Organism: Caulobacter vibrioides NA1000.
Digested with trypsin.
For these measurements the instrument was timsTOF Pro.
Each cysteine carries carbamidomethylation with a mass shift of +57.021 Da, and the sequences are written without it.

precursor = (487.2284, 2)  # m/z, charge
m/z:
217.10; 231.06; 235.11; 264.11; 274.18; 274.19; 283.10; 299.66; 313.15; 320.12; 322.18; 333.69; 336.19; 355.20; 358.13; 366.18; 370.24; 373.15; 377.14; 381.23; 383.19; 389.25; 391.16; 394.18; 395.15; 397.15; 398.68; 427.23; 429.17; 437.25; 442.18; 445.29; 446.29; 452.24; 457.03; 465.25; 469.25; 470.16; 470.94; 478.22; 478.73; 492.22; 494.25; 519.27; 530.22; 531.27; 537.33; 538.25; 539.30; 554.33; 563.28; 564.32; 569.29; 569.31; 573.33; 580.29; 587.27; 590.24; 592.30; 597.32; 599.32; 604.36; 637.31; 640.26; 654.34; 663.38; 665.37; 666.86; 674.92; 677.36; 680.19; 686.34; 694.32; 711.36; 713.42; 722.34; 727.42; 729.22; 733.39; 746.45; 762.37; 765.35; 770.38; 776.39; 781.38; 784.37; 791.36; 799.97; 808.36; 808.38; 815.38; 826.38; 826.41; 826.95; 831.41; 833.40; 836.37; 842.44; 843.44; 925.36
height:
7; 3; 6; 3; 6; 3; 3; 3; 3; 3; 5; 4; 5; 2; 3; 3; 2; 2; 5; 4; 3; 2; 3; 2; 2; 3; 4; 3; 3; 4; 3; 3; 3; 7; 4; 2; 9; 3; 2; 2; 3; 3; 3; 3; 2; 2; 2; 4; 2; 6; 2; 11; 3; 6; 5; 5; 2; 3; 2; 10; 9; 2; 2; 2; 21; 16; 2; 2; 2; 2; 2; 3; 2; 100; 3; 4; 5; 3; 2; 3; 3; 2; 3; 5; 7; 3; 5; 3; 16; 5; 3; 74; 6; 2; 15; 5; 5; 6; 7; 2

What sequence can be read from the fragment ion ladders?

Neutral mass 972.442 Da (precursor m/z 487.2284, 2+).

From a start of water plus a proton (19.018), the y ions read from the C-terminal end:
y2 322.18: +303.16 = a gap consistent with F + R
y3 469.25: +147.07 = F
y4 597.32: +128.07 = Q
y5 654.34: +57.02 = G
y6 711.36: +57.02 = G
y7 826.38: +115.02 = D
Subtracting the last y ion from MH+: 147.07 = F

b series from the N-terminal end, starting value H+ (1.007):
b(n) 320.12: +319.11 = residues left unassigned
b(n) 377.14: +57.02 = G

Partial sequence: FDGGQF[303.16].

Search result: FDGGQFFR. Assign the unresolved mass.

303.16 = FR (calculated 303.170)
The whole peptide comes to 972.445 Da, against 972.442 measured.

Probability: 99%
Fragment ions:
322.18	y2
469.25	y3
597.32	y4
654.34	y5
711.36	y6
826.38	y7
320.12	b3
377.14	b4
452.24	y3-17
580.29	y4-17
637.31	y5-17
694.32	y6-17
808.38	y7-18
235.11	a2
478.22	p-18^2
478.73	p-17^2
358.13	int. DGGQ